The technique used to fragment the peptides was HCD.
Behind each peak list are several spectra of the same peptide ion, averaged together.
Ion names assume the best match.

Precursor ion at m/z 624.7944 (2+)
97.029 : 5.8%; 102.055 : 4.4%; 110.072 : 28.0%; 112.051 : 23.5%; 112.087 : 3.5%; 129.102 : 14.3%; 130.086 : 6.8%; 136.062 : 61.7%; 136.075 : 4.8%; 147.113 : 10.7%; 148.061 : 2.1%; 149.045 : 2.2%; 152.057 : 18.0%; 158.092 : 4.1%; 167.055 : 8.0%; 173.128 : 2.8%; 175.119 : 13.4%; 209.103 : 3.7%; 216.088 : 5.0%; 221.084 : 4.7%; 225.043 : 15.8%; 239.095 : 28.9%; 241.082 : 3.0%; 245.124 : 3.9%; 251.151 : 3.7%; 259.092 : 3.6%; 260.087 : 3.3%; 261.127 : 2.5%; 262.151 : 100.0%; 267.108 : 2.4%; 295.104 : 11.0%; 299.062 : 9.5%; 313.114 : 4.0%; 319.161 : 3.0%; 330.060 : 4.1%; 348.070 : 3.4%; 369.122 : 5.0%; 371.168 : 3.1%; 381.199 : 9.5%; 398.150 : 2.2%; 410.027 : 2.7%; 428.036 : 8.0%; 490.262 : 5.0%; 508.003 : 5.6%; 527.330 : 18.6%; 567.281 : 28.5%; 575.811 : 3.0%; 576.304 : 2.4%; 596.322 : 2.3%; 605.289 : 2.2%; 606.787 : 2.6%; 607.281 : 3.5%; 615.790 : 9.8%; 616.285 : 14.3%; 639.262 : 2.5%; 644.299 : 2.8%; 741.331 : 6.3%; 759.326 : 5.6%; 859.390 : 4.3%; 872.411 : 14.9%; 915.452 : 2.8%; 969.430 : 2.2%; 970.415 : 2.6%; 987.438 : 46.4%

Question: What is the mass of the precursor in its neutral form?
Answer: Evaluating 2 × (m/z − 1.00728) gives 1247.574 Da.

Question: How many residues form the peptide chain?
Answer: 11 amino acid residues.

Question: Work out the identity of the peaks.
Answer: {"imm. R-17": 112.087, "y1-17": 158.092, "y1": 175.119, "y2-17": 245.124, "b3": 260.087, "y2": 262.151, "y6^2": 381.199, "y4": 490.262, "y10^2": 567.281, "y5": 605.289, "p-18^2": 615.790, "p-17^2": 616.285, "b6": 644.299, "b7": 759.326, "y7-17": 859.390, "b8": 872.411, "b9-18": 969.430, "b9-17": 970.415, "b9": 987.438}

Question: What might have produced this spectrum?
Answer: {"DGSLDRDLDSR": 0.99}

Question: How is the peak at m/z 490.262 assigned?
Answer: m/z 490.262 is identified as y4, representing the last 4 residues (LDSR), charge 1+.